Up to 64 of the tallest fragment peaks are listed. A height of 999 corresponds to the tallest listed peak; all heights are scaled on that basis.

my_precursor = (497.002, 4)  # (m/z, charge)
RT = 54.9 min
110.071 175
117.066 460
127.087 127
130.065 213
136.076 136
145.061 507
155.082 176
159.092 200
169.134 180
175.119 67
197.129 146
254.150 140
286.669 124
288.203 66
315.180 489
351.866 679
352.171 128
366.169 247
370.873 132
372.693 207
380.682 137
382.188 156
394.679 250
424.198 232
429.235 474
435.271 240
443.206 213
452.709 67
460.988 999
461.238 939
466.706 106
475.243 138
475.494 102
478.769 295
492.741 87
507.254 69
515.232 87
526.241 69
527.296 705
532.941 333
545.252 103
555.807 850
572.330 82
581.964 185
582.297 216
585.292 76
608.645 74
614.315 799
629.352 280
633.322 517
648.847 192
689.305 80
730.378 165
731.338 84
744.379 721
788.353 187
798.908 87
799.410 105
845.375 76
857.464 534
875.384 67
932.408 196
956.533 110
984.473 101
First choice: SGPFHYWGPVIDGHFLR (0.99)
PTMs: none | Bond coverage: 16 of 16 | Protein's organism: Homo sapiens
Interpreted peaks: 175.12 [y1]; 288.20 [y2]; 435.27 [y3]; 572.33 [y4]; 286.67 [y4²⁺]; 629.35 [y5]; 315.18 [y5²⁺]; 744.38 [y6]; 372.69 [y6²⁺]; 857.46 [y7]; 429.24 [y7²⁺]; 956.53 [y8]; 478.77 [y8²⁺]; 527.30 [y9²⁺]; 351.87 [y9³⁺]; 555.81 [y10²⁺]; 370.87 [y10³⁺]; 648.85 [y11²⁺]; 730.38 [y12²⁺]; 798.91 [y13²⁺]; 532.94 [y13³⁺]; 581.96 [y14³⁺]; 614.32 [y15³⁺]; 460.99 [y15⁴⁺]; 633.32 [y16³⁺]; 475.24 [y16⁴⁺]; 145.06 [b2]; 526.24 [b5]; 689.31 [b6]; 875.38 [b7]; 932.41 [b8]; 466.71 [b8²⁺]; 515.23 [b9²⁺]; 117.07 [a2]; 492.74 [precursor-NH3⁴⁺]; 127.09 [int. GP-CO]; 155.08 [int. GP]; 169.13 [int. PV-CO]; 197.13 [int. PV]; 254.15 [int. GPV]; 382.19 [int. PFH]; 545.25 [int. PFHY]; 788.35 [int. PFHYWG]; 110.07 [Imm-H]; 136.08 [Imm-Y]; 159.09 [Imm-W]; 461.24 [y15⁴⁺ isotope]; 475.49 [y16⁴⁺ isotope]; 582.30 [y14³⁺ isotope]; 799.41 [y13²⁺ isotope]

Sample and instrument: Organism of origin: Homo sapiens. Conditions of this sample: clinical group: histologically normal; time: adult; material: heart; extract: SDS-PAGE gel protein fractionation; method: gel fractionation, LTQ Orbitrap Velos; fraction: 13. These are HCD spectra.